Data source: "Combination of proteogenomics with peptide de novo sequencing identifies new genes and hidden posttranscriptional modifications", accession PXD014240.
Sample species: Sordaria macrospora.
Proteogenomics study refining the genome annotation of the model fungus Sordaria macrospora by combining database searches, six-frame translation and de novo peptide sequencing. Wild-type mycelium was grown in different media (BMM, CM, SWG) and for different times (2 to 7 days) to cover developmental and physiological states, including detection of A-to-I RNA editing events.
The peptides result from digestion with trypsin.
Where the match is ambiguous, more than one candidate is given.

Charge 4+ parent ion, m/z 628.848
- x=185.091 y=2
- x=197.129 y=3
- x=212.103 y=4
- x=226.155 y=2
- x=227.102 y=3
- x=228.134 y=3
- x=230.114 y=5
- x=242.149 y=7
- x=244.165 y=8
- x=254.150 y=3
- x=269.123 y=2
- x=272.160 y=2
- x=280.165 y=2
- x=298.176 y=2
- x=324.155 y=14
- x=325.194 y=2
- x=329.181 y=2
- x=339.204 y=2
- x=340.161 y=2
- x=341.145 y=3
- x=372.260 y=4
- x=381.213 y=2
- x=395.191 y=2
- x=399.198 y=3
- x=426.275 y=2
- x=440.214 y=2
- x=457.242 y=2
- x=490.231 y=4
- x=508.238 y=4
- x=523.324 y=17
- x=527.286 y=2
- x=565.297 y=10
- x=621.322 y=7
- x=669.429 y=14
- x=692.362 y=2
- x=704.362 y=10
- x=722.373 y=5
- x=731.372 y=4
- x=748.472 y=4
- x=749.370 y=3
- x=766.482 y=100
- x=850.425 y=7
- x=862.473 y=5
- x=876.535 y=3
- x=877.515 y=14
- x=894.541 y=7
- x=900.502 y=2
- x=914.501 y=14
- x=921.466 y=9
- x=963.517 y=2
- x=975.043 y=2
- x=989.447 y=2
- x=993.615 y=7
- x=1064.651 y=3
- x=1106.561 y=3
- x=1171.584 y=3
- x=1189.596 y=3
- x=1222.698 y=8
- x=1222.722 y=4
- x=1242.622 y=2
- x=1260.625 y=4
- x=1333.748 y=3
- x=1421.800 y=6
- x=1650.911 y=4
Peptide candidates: {"VAAPPEPSLTQAQGTAVQPPSIKPK": "confident, 99%"}
PTMs: none
Calculated monoisotopic mass: 2511.3697 Da
Backbone bonds with an ion: 15 of 24
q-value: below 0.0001
Protein match: Association with the SNF1 complex (ASC) domain-containing protein (SMACR_02677, A0A8S9A2K6)
Protein positions: 56-80
Measured neutral mass: 2511.363 Da
Marked peaks: 185.091 internal PS | 212.103 internal TQ-H2O | 226.155 y2-H2O | 227.102 internal PE | 228.134 internal VQ | 230.114 internal TQ | 242.149 b3 | 244.165 y2 | 254.150 internal TAV-H2O | 272.160 internal TAV | 280.165 internal PSL-H2O | 298.176 internal PSL | 324.155 internal PPE | 329.181 internal GTAV | 339.204 b4 | 372.260 y3 | 395.191 internal APPE | 508.238 internal PPEPS | 523.324 internal PPSIK | 527.286 internal PSLTQ | 565.297 b6 | 621.322 internal PPEPSL | 669.429 y6 | 731.372 b8-H2O | 748.472 y7-H2O | 749.370 b8 | 766.482 y7 | 862.473 b9 | 876.535 y8-H2O | 877.515 y8-NH3 | 894.541 y8 | 963.517 b10 | 993.615 y9 | 1064.651 y10 | 1222.722 y12 | 1333.748 y13-NH3 | 1421.800 y14 | 1650.911 y16